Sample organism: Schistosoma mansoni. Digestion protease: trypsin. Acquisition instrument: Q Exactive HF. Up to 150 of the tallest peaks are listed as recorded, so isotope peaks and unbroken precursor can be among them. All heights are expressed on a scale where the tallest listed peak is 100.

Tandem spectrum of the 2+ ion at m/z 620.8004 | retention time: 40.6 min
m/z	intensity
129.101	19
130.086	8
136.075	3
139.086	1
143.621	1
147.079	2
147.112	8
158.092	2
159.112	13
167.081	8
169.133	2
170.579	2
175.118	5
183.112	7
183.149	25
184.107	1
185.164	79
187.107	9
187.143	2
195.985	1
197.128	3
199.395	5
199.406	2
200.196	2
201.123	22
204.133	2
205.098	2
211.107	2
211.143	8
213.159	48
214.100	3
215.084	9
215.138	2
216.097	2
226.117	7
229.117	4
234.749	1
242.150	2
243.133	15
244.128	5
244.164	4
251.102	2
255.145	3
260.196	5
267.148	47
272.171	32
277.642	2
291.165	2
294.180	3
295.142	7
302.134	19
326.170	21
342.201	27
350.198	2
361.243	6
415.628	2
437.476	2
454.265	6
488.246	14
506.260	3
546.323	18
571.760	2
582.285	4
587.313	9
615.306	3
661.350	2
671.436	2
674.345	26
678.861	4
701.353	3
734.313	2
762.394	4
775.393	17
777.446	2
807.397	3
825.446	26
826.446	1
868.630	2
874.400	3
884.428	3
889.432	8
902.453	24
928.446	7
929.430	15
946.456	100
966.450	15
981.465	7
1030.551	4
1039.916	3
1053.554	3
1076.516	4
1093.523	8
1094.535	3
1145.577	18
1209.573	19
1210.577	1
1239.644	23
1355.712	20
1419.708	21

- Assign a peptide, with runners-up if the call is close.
  FFGNTSVSEPR
Posterior probability: 99%

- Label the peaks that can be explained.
  946.46 [y9]; 267.15 [a2]; 272.17 [y2]; 674.35 [y6]; 775.39 [y7]; 929.43 [y9-NH3]; 488.25 [y4]; 587.31 [y5]; 1093.52 [y10]; 889.43 [y8]; 295.14 [b2]; 928.45 [y9-H2O]; 175.12 [y1]; 1094.54 [y10 13C]; 255.15 [y2-NH3]; 158.09 [y1-NH3]
Likely co-fragmented peptide: VIEVPIDKGM[+15.9949]TDGQTIK (3+), giving 147.11 [y1]; 213.16 [b2]; 260.20 [y2]; 342.20 [b3]; 361.24 [y3]; 546.32 [y5]; 661.35 [y6]; 762.39 [y7]; 966.45 [y9]; 1209.57 [y11]; 1419.71 [y13]